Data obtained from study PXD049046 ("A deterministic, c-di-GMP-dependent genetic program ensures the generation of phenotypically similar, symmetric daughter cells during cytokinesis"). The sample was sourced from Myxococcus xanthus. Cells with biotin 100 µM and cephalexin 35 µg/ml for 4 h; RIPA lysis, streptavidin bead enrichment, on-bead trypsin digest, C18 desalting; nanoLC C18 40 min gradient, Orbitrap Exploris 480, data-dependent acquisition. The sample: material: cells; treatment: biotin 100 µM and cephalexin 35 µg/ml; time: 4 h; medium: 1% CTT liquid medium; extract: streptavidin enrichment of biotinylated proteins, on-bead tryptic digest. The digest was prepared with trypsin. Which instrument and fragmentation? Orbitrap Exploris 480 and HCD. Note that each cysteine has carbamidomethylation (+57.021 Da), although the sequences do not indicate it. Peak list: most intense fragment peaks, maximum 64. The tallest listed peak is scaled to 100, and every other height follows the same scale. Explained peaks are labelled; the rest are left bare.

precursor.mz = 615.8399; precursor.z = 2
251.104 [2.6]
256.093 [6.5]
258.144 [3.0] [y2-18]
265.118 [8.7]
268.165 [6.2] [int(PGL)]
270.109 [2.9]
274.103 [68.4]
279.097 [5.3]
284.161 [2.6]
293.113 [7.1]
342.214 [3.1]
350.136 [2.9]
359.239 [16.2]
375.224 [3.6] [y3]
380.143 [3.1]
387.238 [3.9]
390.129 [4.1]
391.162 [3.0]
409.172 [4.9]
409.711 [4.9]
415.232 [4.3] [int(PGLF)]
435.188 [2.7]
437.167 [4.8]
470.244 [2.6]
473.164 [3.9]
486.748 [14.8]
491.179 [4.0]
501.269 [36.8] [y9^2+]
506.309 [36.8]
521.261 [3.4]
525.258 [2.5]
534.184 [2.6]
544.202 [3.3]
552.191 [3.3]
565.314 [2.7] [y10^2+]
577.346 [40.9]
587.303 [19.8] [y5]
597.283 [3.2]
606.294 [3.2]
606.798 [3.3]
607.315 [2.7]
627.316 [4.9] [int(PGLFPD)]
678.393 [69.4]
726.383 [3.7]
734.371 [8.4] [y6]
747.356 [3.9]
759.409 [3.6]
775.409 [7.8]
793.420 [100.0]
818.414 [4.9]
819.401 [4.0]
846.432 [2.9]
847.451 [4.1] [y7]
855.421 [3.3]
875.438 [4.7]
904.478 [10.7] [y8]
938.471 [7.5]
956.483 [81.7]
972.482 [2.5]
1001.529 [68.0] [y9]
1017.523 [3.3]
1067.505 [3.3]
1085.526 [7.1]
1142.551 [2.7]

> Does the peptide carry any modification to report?
No, nothing to report.

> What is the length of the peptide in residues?
11 residues.

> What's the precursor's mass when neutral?
The m/z less the proton mass (1.00728), all multiplied by 2, is 1229.665 Da.

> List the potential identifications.
TKPGLFPDVEK (99%)
Apparently also in the isolation window: SGEYDTAFIAR, 2+, precursor 615.29. Ions: b3 274.103, y3 359.239, b4 437.167, y4 506.309, b5 552.191, y5 577.346, y6 678.393, y7 793.420, y8 956.483, y9 1085.526, y10 1142.551